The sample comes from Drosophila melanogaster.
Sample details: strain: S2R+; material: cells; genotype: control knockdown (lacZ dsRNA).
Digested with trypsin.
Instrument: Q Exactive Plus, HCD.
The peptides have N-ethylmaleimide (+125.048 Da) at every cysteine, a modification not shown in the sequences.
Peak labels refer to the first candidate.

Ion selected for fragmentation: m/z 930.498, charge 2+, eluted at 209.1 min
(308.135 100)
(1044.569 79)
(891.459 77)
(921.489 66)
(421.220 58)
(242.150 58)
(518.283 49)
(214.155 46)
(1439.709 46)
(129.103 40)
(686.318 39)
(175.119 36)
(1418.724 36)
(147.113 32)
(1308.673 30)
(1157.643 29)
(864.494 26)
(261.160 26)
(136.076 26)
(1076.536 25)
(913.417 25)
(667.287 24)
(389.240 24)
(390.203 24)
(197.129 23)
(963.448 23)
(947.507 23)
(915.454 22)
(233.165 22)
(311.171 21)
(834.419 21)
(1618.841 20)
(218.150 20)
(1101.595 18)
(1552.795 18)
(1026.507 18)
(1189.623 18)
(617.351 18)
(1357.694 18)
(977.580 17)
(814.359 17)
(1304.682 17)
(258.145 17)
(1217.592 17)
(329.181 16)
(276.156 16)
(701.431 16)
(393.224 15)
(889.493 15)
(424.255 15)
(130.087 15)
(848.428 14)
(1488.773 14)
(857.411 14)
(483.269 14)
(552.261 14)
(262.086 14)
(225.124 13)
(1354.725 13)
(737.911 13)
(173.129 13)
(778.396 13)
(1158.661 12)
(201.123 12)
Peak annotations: 147.113 y1 +K, 276.156 y2 +E, 389.240 y3 +L, 518.283 y4 +E, 617.351 y5 +V, 1157.643 y10, 1304.682 y11 +M[Oxidation], 1418.724 y12 +N, 1618.841 y14 +SI, 242.150 b2 +QL, 329.181 b3 +S, 129.103 y1-H2O, 130.087 y1-NH3, 258.145 y2-H2O, 1354.725 y12-CH4SO, 225.124 b2-NH3, 311.171 b3-H2O, 424.255 b4-H2O, 686.318 b6-NH3, 214.155 a2, 921.489 parent-H2O^2
Putative peptide: QLSINM[Oxidation]LGEQLVELEK
ID confidence: 90%
Modifications: oxidation on M6; Theoretical neutral mass: 1858.9710 Da; Explained intensity: 35%; Bonds covered: 10 of 15; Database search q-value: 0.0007; Protein: Golgi microtubule-associated protein, isoform D (Gmap, A0A4D6K5M0); Position in protein: 385-400; Protein's organism: Drosophila melanogaster; Precursor neutral mass: 1858.981 Da; Residues the ladder does not order: Q1-L2, L7-L11